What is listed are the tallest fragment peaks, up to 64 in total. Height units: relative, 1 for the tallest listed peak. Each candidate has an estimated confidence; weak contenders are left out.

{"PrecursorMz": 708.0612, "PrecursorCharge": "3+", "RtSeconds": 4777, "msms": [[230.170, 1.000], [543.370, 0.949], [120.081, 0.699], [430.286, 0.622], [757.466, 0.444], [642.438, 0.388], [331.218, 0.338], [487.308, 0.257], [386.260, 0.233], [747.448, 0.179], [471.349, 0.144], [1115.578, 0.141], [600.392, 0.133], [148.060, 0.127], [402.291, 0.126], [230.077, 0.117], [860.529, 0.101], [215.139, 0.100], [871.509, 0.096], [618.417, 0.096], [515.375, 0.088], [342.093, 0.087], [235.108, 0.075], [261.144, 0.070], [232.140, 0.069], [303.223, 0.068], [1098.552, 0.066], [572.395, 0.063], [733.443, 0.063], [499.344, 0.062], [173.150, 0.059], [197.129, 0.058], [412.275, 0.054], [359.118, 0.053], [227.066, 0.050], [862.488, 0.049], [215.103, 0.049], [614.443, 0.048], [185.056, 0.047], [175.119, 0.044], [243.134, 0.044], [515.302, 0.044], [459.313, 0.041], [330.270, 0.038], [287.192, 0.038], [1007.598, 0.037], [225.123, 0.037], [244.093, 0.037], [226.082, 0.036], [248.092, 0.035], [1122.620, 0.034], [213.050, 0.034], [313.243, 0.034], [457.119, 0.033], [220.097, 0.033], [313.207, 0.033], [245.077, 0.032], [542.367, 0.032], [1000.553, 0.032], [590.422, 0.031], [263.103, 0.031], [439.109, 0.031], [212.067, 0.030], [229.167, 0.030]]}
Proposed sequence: (+229.16)-TVLVDNEDFLK(+229.16)ELE
Confidence in the match: 99%
Modifications: a TMT 6/10/11-plex tag on the N-terminus and a TMT 6/10/11-plex tag on K11 | Formula: C90[13C]8H158N18[15N]2O31 | Precursor error: +0.3 ppm | Matched intensity: 83% | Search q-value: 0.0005 | From protein: lactoylglutathione lyase (KIW84_040171, A0A9D5AMM0) | Residues: 269-282 | Organism: Pisum sativum | Neutral mass: 2121.162 Da | Stretches of unproven order: K11-E12
Matched peaks: 148.06 y1 +E; 261.14 y2 +L; 747.45 y4 +K(+229.16)E; 860.53 y5 +L; 1007.60 y6 +F; 1122.62 y7 +D; 331.22 b1 +(+229.16)-T; 430.29 b2 +V; 543.37 b3 +L; 642.44 b4 +V; 757.47 b5 +D; 871.51 b6 +N; 1000.55 b7 +E; 1115.58 b8 +D; 243.13 y2-18; 412.28 b2-18; 1098.55 b8-17; 303.22 a1; 402.29 a2; 515.38 a3; 614.44 a4; 215.10 int(VD); 226.08 int(NE-18); 227.07 int(ED-18); 230.08 int(DN); 235.11 int(DF-28); 244.09 int(NE); 245.08 int(ED); 263.10 int(DF); 359.12 int(DNE); 459.31 int(K(+229.16)E-28); 471.35 int(LK(+229.16)); 487.31 int(K(+229.16)E); 600.39 int(LK(+229.16)E); 618.42 int(FLK(+229.16)); 733.44 int(DFLK(+229.16)); 120.08 F immonium; 230.17 whole tag

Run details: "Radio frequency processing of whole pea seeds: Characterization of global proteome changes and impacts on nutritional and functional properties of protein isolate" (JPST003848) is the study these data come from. Organism(s): Lathyrus oleraceus subsp. oleraceus. Recorded for this sample: material: seed protein isolate. Enzyme: trypsin. Recorded with HCD fragmentation (instrument: Q Exactive).